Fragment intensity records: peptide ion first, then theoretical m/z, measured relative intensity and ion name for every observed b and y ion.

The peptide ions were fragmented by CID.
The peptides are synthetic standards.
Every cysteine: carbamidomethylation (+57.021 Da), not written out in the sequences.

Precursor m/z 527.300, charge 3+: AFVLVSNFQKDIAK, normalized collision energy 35
218.150	1	y2
219.113	12	b2
287.682	1	y5++
318.181	9	b3
331.234	1	y3
351.711	1	y6++
425.245	1	y7++
431.265	5	b4
446.261	1	y4
482.267	2	y8++
530.334	1	b5
567.819	1	b10++
574.356	1	y5
575.317	16	y10++
617.366	1	b6
625.332	1	b11++
631.859	28	y11++
681.874	100	b12++
702.414	1	y6
717.393	1	b13++
731.409	1	b7
754.927	1	y13++
849.483	1	y7
878.477	1	b8
1006.536	1	b9
1050.558	1	y9
1149.626	1	y10
1249.658	1	b11

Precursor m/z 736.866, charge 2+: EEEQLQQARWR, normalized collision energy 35
259.092	3	b2
358.701	1	y5++
361.198	14	y2
388.135	2	b3
422.730	4	y6++
479.272	5	y7++
516.194	5	b4
517.299	5	y3
543.302	55	y8++
588.336	6	y4
607.823	80	y9++
629.278	4	b5
649.810	2	b10++
672.344	100	y10++
716.395	5	y5
757.336	1	b6
844.454	4	y6
885.395	1	b7
956.432	1	b8
957.538	2	y7
1085.596	1	y8
1112.533	12	b9
1214.639	1	y9
1298.612	14	b10
1343.682	1	y10

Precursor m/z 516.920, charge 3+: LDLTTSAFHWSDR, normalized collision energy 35
175.119	1	y1
229.118	16	b2
290.146	1	y2
342.202	5	b3
377.178	1	y3
424.196	2	y6++
443.250	5	b4
459.714	4	y7++
493.751	1	b9++
503.230	9	y8++
544.298	1	b5
553.754	41	y9++
563.257	1	y4
604.278	46	y10++
631.330	1	b6
660.820	100	y11++
687.820	2	b12++
700.316	1	y5
702.367	1	b7
718.334	25	y12++
847.385	1	y6
849.435	1	b8
918.422	1	y7
1005.454	1	y8

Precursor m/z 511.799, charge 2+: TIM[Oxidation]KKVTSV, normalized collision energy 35
205.118	7	y2
215.139	15	b2
306.166	5	y3
359.220	1	b6++
362.174	4	b3
404.733	100	y7++
409.744	9	b7++
453.260	15	b8++
461.276	17	y8++
533.329	10	y5
618.364	6	b5
661.424	17	y6
717.433	12	b6
808.460	46	y7
818.480	10	b7
905.512	1	b8